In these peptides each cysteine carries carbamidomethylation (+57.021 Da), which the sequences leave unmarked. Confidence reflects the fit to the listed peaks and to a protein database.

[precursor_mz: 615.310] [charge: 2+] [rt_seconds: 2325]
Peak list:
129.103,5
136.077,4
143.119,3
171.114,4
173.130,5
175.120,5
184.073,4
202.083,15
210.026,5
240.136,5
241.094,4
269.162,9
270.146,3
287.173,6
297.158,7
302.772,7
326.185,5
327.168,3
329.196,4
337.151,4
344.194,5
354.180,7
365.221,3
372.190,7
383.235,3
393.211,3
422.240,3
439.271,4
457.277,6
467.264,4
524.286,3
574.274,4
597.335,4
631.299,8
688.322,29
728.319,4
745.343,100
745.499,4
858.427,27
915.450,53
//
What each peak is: [(175.120, "y1"), (329.196, "y3"), (574.274, "y6"), (631.299, "y7"), (688.322, "y8"), (745.343, "y9"), (858.427, "y10"), (915.450, "y11"), (202.083, "b3"), (372.190, "b5"), (728.319, "y9-NH3"), (184.073, "b3-H2O"), (297.158, "b4-H2O"), (354.180, "b5-H2O"), (467.264, "b6-H2O"), (524.286, "b7-H2O"), (344.194, "a5"), (143.119, "internal-LG-CO"), (171.114, "internal-LG")]
Sequence: GGSLGLGGGGGMGPR 0.99
Mods: none
Formula: C49H84N18O17S
Theoretical neutral mass: 1228.5983 Da
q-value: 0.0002
Precursor neutral mass: 1228.605 Da

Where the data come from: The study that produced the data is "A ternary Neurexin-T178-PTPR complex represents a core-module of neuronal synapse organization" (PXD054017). The study's record names Mus musculus and Rattus norvegicus. Proteolytic enzyme: trypsin. Peptides were fragmented with HCD.